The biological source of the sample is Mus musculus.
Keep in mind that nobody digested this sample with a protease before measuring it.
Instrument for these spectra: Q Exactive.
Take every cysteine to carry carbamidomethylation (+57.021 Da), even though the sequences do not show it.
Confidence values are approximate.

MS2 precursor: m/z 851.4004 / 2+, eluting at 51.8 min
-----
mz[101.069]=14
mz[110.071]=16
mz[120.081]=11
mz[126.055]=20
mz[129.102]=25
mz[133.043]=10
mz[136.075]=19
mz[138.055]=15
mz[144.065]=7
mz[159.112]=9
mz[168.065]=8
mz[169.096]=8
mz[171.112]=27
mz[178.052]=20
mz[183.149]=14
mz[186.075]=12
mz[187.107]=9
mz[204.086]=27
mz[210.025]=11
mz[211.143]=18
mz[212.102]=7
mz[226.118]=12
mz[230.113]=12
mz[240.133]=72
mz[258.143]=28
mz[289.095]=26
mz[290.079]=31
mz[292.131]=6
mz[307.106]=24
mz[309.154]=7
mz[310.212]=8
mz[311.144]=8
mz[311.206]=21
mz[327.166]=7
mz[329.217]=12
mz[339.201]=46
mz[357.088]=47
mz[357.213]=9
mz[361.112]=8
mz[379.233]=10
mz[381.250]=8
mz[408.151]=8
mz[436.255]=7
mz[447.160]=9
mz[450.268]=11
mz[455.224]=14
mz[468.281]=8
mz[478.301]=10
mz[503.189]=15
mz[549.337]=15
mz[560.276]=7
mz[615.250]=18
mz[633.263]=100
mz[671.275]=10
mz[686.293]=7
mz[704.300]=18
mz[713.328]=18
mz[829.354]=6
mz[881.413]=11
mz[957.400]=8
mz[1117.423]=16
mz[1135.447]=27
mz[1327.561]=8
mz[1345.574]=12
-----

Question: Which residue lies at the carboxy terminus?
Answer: Cysteine, symbol C.

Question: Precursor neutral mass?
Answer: 1700.786 Da, the result of (m/z minus 1.00728) times 2.

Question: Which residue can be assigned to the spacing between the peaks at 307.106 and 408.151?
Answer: Spacing 101.045 -> threonine (T), residue mass 101.048.

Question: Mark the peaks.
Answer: y2 +QC at 307.11, y3 +T at 408.15, y6 +PAG at 633.26, y7 +A at 704.30, y11 at 1135.45, y13 +PL at 1345.57, b2 +VA at 171.11, b3 +S at 258.14, b4 +V at 357.21, y2-H2O at 289.10, y2-NH3 at 290.08, y4-H2O at 447.16, y6-H2O at 615.25, y7-H2O at 686.29, y13-H2O at 1327.56, b3-H2O at 240.13, b4-H2O at 339.20, b5-H2O at 436.26, b6-H2O at 549.34, a4 at 329.22, internal SV-CO at 159.11, internal AP at 169.10, internal PL-CO at 183.15, internal SV at 187.11, internal PL at 211.14, internal TQ-H2O at 212.10, internal PAG at 226.12, internal TQ at 230.11, internal VPL at 310.21, internal PAGT at 327.17, internal PAGTQ at 455.22, internal PSSCA at 503.19, Q immonium at 101.07, C(cam) immonium at 133.04

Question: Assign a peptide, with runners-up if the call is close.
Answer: VASVPLPSSCAPAGTQC
Certainty: very high

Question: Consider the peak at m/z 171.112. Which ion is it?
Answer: At m/z 171.112 the ion is b2, which denotes the first 2 residues (VA), charge 1+.

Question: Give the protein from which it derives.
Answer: Anionic trypsin-2 (Prss2, P07146), residues 123 to 139.

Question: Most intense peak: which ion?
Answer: The peak at m/z 633.263 is y6: the last 6 residues (PAGTQC), charge 1+.